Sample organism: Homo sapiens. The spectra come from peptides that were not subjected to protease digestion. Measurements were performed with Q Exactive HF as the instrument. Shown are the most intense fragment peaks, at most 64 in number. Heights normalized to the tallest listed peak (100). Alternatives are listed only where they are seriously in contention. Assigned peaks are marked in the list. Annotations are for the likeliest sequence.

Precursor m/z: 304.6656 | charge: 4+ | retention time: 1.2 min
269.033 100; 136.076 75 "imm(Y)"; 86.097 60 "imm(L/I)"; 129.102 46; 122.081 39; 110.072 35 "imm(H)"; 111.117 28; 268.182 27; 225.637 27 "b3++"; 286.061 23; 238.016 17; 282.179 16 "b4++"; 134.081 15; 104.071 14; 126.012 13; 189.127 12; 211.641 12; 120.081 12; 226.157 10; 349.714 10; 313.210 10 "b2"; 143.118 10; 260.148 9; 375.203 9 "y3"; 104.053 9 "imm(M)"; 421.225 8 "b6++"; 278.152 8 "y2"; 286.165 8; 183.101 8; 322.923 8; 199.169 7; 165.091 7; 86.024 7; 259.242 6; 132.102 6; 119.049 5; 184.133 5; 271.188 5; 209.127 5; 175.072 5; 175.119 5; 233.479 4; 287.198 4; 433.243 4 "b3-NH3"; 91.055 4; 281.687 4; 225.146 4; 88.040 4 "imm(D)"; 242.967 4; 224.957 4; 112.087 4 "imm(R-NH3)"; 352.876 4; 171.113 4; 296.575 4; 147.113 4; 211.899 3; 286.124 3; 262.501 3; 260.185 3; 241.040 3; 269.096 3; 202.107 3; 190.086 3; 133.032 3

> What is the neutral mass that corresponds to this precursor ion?
With 1.00728 as the proton mass, (m/z − 1.00728) × 4 = 1214.633 Da.

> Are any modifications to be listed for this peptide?
Modifications to report: none.

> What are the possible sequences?
1) RRHLYDPKM (98%)

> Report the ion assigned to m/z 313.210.
The peak at m/z 313.210 is the ion b2, which here means the first 2 residues (RR), charge 1+.